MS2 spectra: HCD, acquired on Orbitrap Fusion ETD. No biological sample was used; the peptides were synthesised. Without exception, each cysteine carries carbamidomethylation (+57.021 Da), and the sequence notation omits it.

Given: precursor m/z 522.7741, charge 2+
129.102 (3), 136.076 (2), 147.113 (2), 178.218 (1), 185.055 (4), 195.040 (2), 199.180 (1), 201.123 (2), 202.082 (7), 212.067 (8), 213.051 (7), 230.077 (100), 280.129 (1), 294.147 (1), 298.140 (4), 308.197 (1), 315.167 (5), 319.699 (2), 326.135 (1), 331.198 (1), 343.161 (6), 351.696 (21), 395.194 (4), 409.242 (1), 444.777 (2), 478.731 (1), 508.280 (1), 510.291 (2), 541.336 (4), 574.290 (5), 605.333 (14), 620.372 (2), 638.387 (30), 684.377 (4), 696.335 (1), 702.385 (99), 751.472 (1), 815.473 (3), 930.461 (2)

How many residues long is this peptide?
A total of 9 residues.

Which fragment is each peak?
147.113 is y1 +K | 294.147 is y2 +M[+15.9949] | 395.194 is y3 +T | 508.280 is y4 +L | 605.333 is y5 +P | 702.385 is y6 +P | 351.696 is y6^2 | 815.473 is y7 +I | 230.077 is b2 +DN | 343.161 is b3 +I | 129.102 is y1-H2O | 331.198 is y3-CH4SO | 541.336 is y5-CH4SO | 638.387 is y6-CH4SO | 684.377 is y6-H2O | 319.699 is y6-CH4SO^2 | 751.472 is y7-CH4SO | 212.067 is b2-H2O | 213.051 is b2-NH3 | 326.135 is b3-NH3 | 202.082 is a2 | 315.167 is a3 | 308.197 is internal-IPP | 409.242 is internal-PPLT

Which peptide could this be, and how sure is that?
DNIPPLTM[+15.9949]K
Certainty: secure, 99%

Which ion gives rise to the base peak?
m/z: 230.077 | Ion: b2 | Description: the first 2 residues (DN), charge 1+

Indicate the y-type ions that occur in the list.
y1, y2, y3, y4, y5, y6 and y7.

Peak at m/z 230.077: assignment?
Peak at m/z 230.077, assigned b2: the first 2 residues (DN), charge 1+.